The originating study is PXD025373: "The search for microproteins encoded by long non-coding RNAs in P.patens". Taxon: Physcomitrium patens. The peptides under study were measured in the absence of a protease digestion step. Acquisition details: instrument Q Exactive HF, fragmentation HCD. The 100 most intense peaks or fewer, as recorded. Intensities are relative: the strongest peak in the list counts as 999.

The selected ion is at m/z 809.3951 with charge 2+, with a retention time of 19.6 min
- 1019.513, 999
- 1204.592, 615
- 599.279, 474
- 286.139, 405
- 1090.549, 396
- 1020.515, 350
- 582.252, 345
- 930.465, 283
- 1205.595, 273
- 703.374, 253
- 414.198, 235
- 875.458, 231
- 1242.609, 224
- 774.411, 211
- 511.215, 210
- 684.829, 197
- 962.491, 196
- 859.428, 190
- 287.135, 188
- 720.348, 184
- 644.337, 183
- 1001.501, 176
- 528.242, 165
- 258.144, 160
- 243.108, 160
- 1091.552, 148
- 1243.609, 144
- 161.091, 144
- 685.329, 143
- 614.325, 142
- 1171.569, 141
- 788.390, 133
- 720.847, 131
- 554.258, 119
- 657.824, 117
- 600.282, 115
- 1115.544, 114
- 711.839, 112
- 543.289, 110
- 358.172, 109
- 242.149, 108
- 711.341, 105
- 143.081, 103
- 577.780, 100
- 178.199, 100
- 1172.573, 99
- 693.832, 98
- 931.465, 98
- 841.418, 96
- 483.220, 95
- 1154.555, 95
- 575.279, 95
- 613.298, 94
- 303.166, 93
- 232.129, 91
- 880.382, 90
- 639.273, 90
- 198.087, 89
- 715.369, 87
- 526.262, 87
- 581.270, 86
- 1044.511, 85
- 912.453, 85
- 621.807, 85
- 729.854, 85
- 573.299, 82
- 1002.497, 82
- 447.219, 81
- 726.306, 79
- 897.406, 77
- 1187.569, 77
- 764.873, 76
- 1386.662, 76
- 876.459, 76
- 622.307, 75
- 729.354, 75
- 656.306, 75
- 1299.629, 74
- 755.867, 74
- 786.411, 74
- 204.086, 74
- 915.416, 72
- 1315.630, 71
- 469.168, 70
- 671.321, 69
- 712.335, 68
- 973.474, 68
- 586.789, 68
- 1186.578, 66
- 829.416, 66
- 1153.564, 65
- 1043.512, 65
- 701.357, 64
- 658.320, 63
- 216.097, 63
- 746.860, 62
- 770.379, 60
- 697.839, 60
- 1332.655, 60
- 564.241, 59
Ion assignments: y2 (161.091); y3 (232.129); y6 (447.219); y7 (575.279); y8 (703.374); y9 (774.411); y10 (875.458); y11 (962.491); y12 (1019.513); y13 (1090.549); y14 (1204.592); y15 (1332.655); b3 (286.139); b4 (414.198); b5 (528.242); b6 (599.279); b7 (656.306); b10 (915.416); b11 (1043.512); b12 (1171.569); b13 (1242.609); b13²⁺ (621.807); b14 (1299.629); b15 (1386.662); b15²⁺ (693.832); b16²⁺ (729.354); b17²⁺ (764.873); y2-H2O (143.081); y5-H2O (358.172); y12-H2O (1001.501); y14-H2O (1186.578); y14-NH3 (1187.569); y15-NH3 (1315.630); y15-H2O²⁺ (657.824); b5-NH3 (511.215); b6-H2O (581.270); b6-NH3 (582.252); b7-NH3 (639.273); b8-NH3 (726.306); b10-H2O (897.406); b12-H2O (1153.564); b12-NH3²⁺ (577.780); b13-NH3²⁺ (613.298); b15-H2O²⁺ (684.829); b16-H2O²⁺ (720.348); b17-H2O²⁺ (755.867); a3 (258.144); int AGS-H2O (198.087); int AGS (216.097); int LQ (242.149); int QN (243.108); int AGSA (287.135); b6 iso1 (600.282); b13²⁺ iso1 (622.307); b15-H2O²⁺ iso1 (685.329); b16-H2O²⁺ iso1 (720.847); b16²⁺ iso1 (729.854); y10 iso1 (876.459); y12-H2O iso1 (1002.497); y12 iso1 (1020.515); y13 iso1 (1091.552); b12 iso1 (1172.573); y14 iso1 (1205.595); b13 iso1 (1243.609)
Best candidate: DGLQNAGSTAKQAGSAAA (prob. 99%)
Molecular formula: C64H108N22O27; Theoretical neutral mass: 1616.7754 Da; Share of listed intensity explained: 75%; Bond coverage: 15 of 17